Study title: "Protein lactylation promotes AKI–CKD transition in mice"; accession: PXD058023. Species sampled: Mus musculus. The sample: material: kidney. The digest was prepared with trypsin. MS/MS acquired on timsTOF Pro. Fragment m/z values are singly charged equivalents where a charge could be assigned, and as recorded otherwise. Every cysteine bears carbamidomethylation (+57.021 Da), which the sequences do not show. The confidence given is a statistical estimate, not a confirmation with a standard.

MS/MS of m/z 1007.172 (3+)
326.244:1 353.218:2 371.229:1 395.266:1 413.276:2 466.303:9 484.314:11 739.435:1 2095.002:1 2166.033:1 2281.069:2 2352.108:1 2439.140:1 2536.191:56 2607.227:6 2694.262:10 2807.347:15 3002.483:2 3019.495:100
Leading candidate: VIISAPSADAPMFVMGVNHEK(+86.04)YDNSLK
Probability correct: 0.35
Ion assignments:
- 326.244: b3+
- 395.266: b4-H2O+
- 413.276: b4+
- 466.303: b5-H2O+
- 484.314: b5+
- 739.435: b8+
- 2095.002: y17+
- 2166.033: y18+
- 2281.069: y19+
- 2352.108: y20+
- 2439.140: y21+
- 2536.191: y22+
- 2607.227: y23+
- 2694.262: y24+
- 2807.347: y25+
- 3019.495: prec+